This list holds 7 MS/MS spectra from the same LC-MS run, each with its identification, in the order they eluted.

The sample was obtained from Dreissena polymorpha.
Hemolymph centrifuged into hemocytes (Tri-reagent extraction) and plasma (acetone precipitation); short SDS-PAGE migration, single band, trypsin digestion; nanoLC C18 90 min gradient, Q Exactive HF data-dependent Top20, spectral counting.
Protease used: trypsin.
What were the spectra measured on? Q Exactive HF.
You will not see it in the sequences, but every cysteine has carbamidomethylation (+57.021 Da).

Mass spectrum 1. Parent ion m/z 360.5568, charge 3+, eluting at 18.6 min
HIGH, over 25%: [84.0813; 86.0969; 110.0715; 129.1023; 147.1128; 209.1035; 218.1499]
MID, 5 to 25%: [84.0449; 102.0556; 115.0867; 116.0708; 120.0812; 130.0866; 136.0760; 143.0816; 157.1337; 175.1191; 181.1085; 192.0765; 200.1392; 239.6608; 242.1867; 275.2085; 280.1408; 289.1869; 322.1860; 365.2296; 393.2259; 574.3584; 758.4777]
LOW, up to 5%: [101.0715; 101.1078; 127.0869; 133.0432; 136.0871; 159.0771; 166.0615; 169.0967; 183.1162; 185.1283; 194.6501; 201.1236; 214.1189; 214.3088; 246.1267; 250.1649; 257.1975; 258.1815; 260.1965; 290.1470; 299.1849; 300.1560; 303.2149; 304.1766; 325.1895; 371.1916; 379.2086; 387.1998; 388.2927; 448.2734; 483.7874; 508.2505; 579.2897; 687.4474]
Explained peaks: 147.11 = y1 +K | 275.21 = y2 +K | 388.29 = y3 +I | 194.65 = y3++ | 574.36 = y5 +GE | 687.45 = y6 +I | 758.48 = y7 +A | 448.27 = y8++ +H | 299.18 = y8+++ | 483.79 = y9++ +A | 185.13 = b2 +LA | 322.19 = b3 +H | 393.23 = b4 +A | 129.10 = y1-H2O | 130.09 = y1-NH3 | 257.20 = y2-H2O | 258.18 = y2-NH3 | 250.16 = y4-H2O++ | 304.18 = b3-H2O | 157.13 = a2 | 365.23 = a4 | 181.11 = int(AH-CO) | 209.10 = int(AH) | 242.19 = int(IK) | 280.14 = int(AHA) | 300.16 = int(IGE) | 371.19 = int(AIGE) | 379.21 = int(HAIG) | 84.04 = immonium E-H2O | 84.08 = immonium K-NH3 | 86.10 = immonium L/I | 101.11 = immonium K | 102.06 = immonium E | 110.07 = immonium H
Assignment: LAHAIGEIKK (near certain, 99%)
PTMs: none
Molecular formula: C49H86N14O13
Matched intensity: 73%
Observed mass: 1078.649 Da

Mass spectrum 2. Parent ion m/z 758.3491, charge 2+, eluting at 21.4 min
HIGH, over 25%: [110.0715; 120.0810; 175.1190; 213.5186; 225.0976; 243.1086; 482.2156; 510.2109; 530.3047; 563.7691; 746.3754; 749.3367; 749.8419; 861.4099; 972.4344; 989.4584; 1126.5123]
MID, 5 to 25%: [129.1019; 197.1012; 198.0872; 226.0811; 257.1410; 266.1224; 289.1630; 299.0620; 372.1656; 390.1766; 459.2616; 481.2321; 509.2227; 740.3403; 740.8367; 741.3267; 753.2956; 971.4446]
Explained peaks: 175.12 = y1 +R | 289.16 = y2 +N | 459.26 = y4 +GI | 530.30 = y5 +A | 746.38 = y7 +SE | 861.41 = y8 +D | 989.46 = y9 +Q | 1126.51 = y10 +H | 563.77 = y10++ | 243.11 = b2 +QN | 390.18 = b3 +F | 971.44 = y9-H2O | 972.43 = y9-NH3 | 225.10 = b2-H2O | 226.08 = b2-NH3 | 372.17 = b3-H2O | 509.22 = b4-H2O | 510.21 = b4-NH3 | 753.30 = b6-NH3 | 749.34 = precursor-H2O++ | 749.84 = precursor-NH3++ | 266.12 = int(HQ) | 110.07 = immonium H | 120.08 = immonium F
Assignment: QNFHQDSEAGINR (near certain, 99%)
PTMs: none
Molecular formula: C62H94N22O23
Matched intensity: 82%
Observed mass: 1514.684 Da

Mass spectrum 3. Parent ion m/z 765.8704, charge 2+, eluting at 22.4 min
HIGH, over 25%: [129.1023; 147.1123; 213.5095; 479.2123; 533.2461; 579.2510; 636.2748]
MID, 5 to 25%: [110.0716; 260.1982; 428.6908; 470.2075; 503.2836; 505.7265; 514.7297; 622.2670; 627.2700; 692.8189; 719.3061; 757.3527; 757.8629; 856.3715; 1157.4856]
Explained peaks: 147.11 = y1 +K | 260.20 = y2 +L | 503.28 = y4 +EN | 533.25 = b4 | 719.31 = b6 +GE | 856.37 = b7 +H | 428.69 = b7++ | 479.21 = b8++ +T | 514.73 = b9++ +A | 1157.49 = b10 +E | 579.25 = b10++ | 636.27 = b11++ +N | 692.82 = b12++ +L | 129.10 = y1-H2O | 470.21 = b8-H2O++ | 505.73 = b9-H2O++ | 627.27 = b11-H2O++ | 757.35 = precursor-NH3++ | 110.07 = immonium H
Assignment: NRFDGEHTAENLK (near certain, 99%)
PTMs: none
Molecular formula: C64H99N21O23
Matched intensity: 86%
Observed mass: 1529.726 Da

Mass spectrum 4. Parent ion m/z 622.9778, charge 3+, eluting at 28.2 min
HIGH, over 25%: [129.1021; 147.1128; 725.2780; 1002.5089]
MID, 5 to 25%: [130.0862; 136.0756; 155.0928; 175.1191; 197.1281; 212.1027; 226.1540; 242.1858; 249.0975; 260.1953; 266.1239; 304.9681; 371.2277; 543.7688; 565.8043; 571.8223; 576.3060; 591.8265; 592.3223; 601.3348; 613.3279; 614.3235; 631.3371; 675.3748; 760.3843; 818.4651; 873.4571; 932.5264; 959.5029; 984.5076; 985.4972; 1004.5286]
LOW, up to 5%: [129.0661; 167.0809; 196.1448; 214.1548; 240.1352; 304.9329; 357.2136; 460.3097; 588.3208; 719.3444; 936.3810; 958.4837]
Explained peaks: 147.11 = y1 +K | 260.20 = y2 +I | 460.31 = y4 +TV | 818.47 = y7 +DKD | 571.82 = y10++ +PNL | 266.12 = b2 +HQ | 725.28 = b7 | 936.38 = b9 +PN | 129.10 = y1-H2O | 130.09 = y1-NH3 | 242.19 = y2-H2O | 249.10 = b2-NH3 | 357.21 = int(LDK)
Assignment: HQGASEDPNLDKDTVIK (very likely, 90%)
PTMs: none
Molecular formula: C78H127N23O30
Matched intensity: 47%
Observed mass: 1865.912 Da

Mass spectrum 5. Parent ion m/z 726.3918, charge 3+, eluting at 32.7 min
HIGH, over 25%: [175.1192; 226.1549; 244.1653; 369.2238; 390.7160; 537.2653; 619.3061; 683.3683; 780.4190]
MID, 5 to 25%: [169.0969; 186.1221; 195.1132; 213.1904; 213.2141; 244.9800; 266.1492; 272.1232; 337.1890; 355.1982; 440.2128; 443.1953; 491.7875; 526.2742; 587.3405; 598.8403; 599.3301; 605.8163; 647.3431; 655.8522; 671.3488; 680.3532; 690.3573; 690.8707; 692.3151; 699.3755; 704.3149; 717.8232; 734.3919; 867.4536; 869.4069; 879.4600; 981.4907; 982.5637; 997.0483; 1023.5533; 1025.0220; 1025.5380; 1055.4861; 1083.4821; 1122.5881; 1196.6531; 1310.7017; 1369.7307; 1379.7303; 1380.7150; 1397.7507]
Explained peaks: 244.17 = y2 +PK | 683.37 = y7 | 780.42 = y8 +P | 390.72 = y8++ | 867.45 = y9 +S | 981.49 = y10 +N | 1025.02 = y20++ | 186.12 = b2 +KG | 982.56 = b9 | 491.79 = b9++ | 1196.65 = b11 +VD | 598.84 = b11++ | 1310.70 = b12 +N | 655.85 = b12++ | 1397.75 = b13 +S | 699.38 = b13++ | 226.15 = y2-H2O | 355.20 = y3-H2O | 169.10 = b2-NH3 | 369.22 = b7-NH3++ | 647.34 = b12-NH3++ | 1379.73 = b13-H2O | 1380.72 = b13-NH3 | 690.36 = b13-H2O++ | 690.87 = b13-NH3++ | 1369.73 = a13 | 195.11 = int(PP) | 266.15 = int(PPA) | 272.12 = int(AAE) | 440.21 = int(PAAAE) | 537.27 = int(PPAAAE)
Assignment: KGTTLRPVEVDNSPPAAAEPK (very likely, 90%)
PTMs: none
Molecular formula: C94H157N27O32
Matched intensity: 58%
Observed mass: 2176.154 Da

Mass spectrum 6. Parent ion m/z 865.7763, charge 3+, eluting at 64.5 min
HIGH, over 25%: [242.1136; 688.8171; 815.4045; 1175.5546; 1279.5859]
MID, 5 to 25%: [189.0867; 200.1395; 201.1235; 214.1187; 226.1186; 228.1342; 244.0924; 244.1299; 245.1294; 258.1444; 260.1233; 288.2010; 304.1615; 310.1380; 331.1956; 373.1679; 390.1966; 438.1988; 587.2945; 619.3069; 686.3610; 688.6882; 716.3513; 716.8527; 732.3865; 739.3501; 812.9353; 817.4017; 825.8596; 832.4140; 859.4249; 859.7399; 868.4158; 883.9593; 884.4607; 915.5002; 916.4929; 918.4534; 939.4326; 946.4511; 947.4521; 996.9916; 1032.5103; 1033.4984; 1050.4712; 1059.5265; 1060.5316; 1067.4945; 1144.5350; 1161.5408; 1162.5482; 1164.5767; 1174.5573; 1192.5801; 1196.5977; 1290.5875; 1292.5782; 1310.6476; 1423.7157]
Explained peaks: 390.20 = y3 +NEK | 832.41 = y7 | 1059.53 = y9 +NI | 1196.60 = y10 +H | 1310.65 = y11 +N | 1423.72 = y12 +L | 883.96 = y15++ +PFV | 189.09 = b2 +TS | 260.12 = b3 +A | 258.14 = y2-H2O | 373.17 = y3-NH3 | 242.11 = b3-H2O | 817.40 = b15-NH3++ | 884.46 = y15++ iso1 | 1060.53 = y9 iso1
Assignment: TSAVNIQDPFVLNHNITQNVNEK (very likely, 90%)
PTMs: none
Molecular formula: C112H179N33O38
Matched intensity: 23%
Observed mass: 2594.307 Da
Likely also present: AMREVVEMLDKEENGELSVEER, charge 3, m/z 864.75; its peaks: 304.16 = y2 | 587.29 = b5 | 619.31 = y5 | 686.36 = b6 | 732.39 = y6 | 815.40 = b7 | 918.45 = y8 | 946.45 = b8 | 1161.54 = y10 | 1174.56 = b10

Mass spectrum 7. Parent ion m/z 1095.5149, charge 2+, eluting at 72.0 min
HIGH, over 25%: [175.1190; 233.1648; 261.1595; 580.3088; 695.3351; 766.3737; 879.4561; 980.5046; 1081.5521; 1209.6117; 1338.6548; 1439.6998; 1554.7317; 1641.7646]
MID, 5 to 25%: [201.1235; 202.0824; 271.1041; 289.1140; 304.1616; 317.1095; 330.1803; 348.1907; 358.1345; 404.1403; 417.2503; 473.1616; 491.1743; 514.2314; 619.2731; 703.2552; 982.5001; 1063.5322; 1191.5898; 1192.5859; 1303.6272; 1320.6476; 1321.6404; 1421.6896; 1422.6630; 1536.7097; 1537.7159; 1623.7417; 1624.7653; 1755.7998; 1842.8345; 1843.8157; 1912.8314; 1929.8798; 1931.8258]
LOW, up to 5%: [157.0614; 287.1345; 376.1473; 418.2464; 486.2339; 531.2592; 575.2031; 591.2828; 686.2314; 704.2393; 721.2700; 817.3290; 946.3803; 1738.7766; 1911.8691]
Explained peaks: 175.12 = y1 +R | 304.16 = y2 +E | 417.25 = y3 +I | 580.31 = y4 +Y | 695.34 = y5 +D | 766.37 = y6 +A | 879.46 = y7 +L | 980.50 = y8 +T | 1081.55 = y9 +T | 1209.61 = y10 +Q | 1338.65 = y11 +E | 1439.70 = y12 +T | 1554.73 = y13 +D | 1641.76 = y14 +S | 1755.80 = y15 +N | 1842.83 = y16 +S | 1929.88 = y17 +S | 261.16 = b2 +FL | 348.19 = b3 +S | 287.13 = y2-NH3 | 1063.53 = y9-H2O | 1191.59 = y10-H2O | 1192.59 = y10-NH3 | 1320.65 = y11-H2O | 1421.69 = y12-H2O | 1422.66 = y12-NH3 | 1536.71 = y13-H2O | 1623.74 = y14-H2O | 1738.78 = y15-NH3 | 1911.87 = y17-H2O | 1912.83 = y17-NH3 | 330.18 = b3-H2O | 531.26 = b5-H2O | 619.27 = b6-NH3 | 233.16 = a2 | 201.12 = int(LS) | 202.08 = int(SN) | 271.10 = int(SSN-H2O) | 289.11 = int(SSN) | 317.11 = int(NSD) | 376.15 = int(SSNS) | 404.14 = int(SNSD) | 1321.64 = y11-H2O iso1 | 1537.72 = y13-H2O iso1
Assignment: FLSSNSDTEQTTLADYIER (near certain, 99%)
PTMs: none
Molecular formula: C93H144N24O37
Matched intensity: 90%
Observed mass: 2189.015 Da